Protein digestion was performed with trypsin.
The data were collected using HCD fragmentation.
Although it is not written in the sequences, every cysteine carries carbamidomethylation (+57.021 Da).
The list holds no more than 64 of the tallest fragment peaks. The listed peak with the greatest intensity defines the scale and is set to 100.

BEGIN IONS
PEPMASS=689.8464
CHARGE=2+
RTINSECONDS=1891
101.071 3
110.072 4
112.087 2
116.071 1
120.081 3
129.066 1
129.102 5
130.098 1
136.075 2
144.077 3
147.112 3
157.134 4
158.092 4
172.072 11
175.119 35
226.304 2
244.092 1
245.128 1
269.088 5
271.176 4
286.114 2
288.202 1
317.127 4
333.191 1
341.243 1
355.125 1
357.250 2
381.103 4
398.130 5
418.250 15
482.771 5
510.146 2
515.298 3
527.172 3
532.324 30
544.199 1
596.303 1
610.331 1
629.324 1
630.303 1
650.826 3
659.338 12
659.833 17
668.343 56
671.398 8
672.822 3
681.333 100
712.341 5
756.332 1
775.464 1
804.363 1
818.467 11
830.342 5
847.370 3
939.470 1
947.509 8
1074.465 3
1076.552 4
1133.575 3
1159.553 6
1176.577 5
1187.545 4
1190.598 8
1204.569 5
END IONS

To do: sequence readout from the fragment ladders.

The precursor has m/z 689.8464 and charge 2+, which gives a neutral mass of 1377.678 Da.

y series from the C-terminal end, starting value H2O + H+ (19.018):
y1 175.119: +156.101 = R
y2 288.202: +113.083 = L/I
y4 532.324: +244.122 = tentatively F + P, or L/I + M, order unknown
Spacing between the final y ion and MH+: 846.36 = a gap (residues unknown)

Reading from the N-terminal end, the b series starts at a proton (1.007):
b? 172.072: +171.065 = tentatively G + N, order unknown
b? 286.114: +114.042 = N
b? 544.199: +258.085 = perhaps E + E
b? 847.370: +303.171 = tentatively F + R, order unknown
b? 1204.569: +357.199 = a gap (residues unknown)
MH+ minus water minus the last b ion: 156.11 = R

Result: {171.065}N{258.085}{303.171}{244.122}LR, incomplete where a mass is shown. L stands for leucine or isoleucine, which have the same mass.

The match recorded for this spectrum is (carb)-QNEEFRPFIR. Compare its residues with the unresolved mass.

(carb)-Q weighs 171.064, for the gap of 171.065.
EE weighs 258.085, for the gap of 258.085.
FR weighs 303.170, for the gap of 303.171.
PF weighs 244.121, for the gap of 244.122.
The peptide's calculated mass is 1377.679 Da.

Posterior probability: 85%
Peak annotations: 101.071: immonium Q, 112.087: immonium R-NH3, 120.081: immonium F, 144.077: a1+, 158.092: y1-NH3+, 172.072: b1+, 175.119: y1+, 244.092: int NE, 245.128: int PF, 269.088: b2-NH3+, 271.176: y2-NH3+, 286.114: b2+, 288.202: y2+, 398.130: b3-NH3+, 418.250: y6++, 482.771: y7++, 515.298: y4-NH3+, 527.172: b4-NH3+, 532.324: y4+, 544.199: b4+, 671.398: y5-NH3+, 681.333: prec-NH3++, 818.467: y6-NH3+, 830.342: b6-NH3+, 847.370: b6+, 947.509: y7-NH3+, 1074.465: b8-NH3+, 1076.552: y8-NH3+, 1176.577: a9+, 1187.545: b9-NH3+, 1190.598: y9-NH3+, 1204.569: b9+